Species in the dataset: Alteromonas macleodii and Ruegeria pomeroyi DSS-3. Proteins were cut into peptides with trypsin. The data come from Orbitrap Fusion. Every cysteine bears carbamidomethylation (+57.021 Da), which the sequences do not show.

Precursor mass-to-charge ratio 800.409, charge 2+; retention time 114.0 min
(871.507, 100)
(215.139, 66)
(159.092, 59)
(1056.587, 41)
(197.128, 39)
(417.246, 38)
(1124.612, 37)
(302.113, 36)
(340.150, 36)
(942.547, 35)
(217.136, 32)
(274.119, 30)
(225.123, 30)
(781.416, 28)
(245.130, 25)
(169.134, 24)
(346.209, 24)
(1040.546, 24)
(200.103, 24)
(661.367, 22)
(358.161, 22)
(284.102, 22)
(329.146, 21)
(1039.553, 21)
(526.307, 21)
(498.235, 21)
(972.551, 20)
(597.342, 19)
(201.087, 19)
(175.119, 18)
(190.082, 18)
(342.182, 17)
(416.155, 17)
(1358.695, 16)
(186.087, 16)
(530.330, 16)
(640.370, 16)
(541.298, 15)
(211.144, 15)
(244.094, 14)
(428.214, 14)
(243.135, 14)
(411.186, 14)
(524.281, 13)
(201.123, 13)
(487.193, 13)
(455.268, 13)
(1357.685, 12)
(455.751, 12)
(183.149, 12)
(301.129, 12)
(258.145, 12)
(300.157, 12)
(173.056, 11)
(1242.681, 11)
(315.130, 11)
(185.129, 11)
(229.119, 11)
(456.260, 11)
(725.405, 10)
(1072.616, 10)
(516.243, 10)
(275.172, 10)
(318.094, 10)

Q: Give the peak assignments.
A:
* 275.17 = y(2) +QK
* 346.21 = y(3) +A
* 417.25 = y(4) +A
* 530.33 = y(5) +L
* 661.37 = y(6) +M
* 871.51 = y(8) +PI
* 942.55 = y(9) +A
* 1056.59 = y(10) +N
* 1357.69 = y(12) +DW
* 243.14 = b(2) +EI
* 358.16 = b(3) +D
* 258.15 = y(2)-NH3
* 1039.55 = y(10)-NH3
* 225.12 = b(2)-H2O
* 340.15 = b(3)-H2O
* 215.14 = a(2)
* 183.15 = internal PI-CO
* 185.13 = internal LA
* 186.09 = internal NA
* 201.12 = internal ID-CO
* 211.14 = internal PI
* 217.14 = internal IM-CO
* 229.12 = internal ID
* 245.13 = internal IM
* 274.12 = internal DW-CO
* 301.13 = internal WN
* 302.11 = internal DW
* 342.18 = internal PIM
* 416.16 = internal DWN
* 455.27 = internal PIML
* 487.19 = internal DWNA
* 526.31 = internal PIMLA
* 597.34 = internal PIMLAA
* 159.09 = Imm-W
* 1358.70 = y(12) isotope

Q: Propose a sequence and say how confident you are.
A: EIDWNAPIMLAAQK
Estimated confidence: 99%
Alternatives: nothing close
Probable co-eluting peptide: QAEVIVAQAELIAANG (2+), giving y(2) 190.08, b(2) 200.10, b(3) 329.15, b(4) 428.21, b(5) 541.30, b(6) 640.37